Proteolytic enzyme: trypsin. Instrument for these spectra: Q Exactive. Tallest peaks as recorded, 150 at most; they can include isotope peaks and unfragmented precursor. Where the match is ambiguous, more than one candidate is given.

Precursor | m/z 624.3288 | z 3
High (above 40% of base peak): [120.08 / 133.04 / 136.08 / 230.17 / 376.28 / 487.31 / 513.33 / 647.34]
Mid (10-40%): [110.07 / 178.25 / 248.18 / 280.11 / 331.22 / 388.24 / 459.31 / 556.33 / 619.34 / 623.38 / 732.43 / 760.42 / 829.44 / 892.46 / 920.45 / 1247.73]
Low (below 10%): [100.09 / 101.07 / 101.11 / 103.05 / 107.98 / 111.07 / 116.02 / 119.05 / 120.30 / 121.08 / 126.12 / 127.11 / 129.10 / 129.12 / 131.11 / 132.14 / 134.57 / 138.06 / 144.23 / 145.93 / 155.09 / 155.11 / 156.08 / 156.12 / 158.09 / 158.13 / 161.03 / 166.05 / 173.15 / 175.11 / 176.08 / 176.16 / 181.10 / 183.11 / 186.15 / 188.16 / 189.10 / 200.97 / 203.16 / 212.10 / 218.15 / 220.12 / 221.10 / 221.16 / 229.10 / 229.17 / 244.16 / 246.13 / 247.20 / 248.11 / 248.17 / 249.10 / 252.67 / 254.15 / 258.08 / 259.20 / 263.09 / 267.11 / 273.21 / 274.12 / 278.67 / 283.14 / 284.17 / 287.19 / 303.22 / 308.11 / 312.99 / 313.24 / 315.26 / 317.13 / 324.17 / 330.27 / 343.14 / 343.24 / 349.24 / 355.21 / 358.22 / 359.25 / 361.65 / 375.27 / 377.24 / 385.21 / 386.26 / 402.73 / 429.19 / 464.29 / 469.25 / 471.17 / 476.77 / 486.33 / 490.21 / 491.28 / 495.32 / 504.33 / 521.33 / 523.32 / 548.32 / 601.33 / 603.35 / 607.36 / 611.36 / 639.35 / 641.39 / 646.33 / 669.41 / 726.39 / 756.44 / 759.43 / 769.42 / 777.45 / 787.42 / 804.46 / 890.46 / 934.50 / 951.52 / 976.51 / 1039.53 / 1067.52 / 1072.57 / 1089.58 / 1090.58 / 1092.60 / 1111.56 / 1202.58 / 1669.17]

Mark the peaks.
376.28 is y1 | 513.33 is y2 | 641.39 is y3 | 804.46 is y4 | 402.73 is y4++ | 951.52 is y5 | 1111.56 is y6 | 331.22 is b1 | 388.24 is b2 | 487.31 is b3 | 647.34 is b4 | 760.42 is b5 | 920.45 is b6 | 1067.52 is b7 | 359.25 is y1-NH3 | 495.32 is y2-H2O | 623.38 is y3-H2O | 787.42 is y4-NH3 | 934.50 is y5-NH3 | 303.22 is a1 | 459.31 is a3 | 619.34 is a4 | 732.43 is a5 | 892.46 is a6 | 1039.53 is a7 | 246.13 is int. C[+57.0215]I-CO | 274.12 is int. C[+57.0215]I | 280.11 is int. C[+57.0215]F-CO | 308.11 is int. C[+57.0215]F | 317.13 is int. GVC[+57.0215] | 429.19 is int. YQH | 471.17 is int. C[+57.0215]FY | 101.07 is imm. Q | 110.07 is imm. H | 120.08 is imm. F | 133.04 is imm. C(cam) | 136.08 is imm. Y | 230.17 is tag ion | 126.12 is tag reporter | 111.07 is imm. H isotope | 121.08 is imm. F isotope

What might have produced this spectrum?
[+229.1629]-TGVC[+57.0215]IC[+57.0215]FYQHK[+229.1629]
Confidence in the match: very high, 99%

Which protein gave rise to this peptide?
Nucleolar RNA helicase 2 (DDX21, Q9NR30), residues 534 to 544.

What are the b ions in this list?
b1, b2, b3, b4, b5, b6 and b7.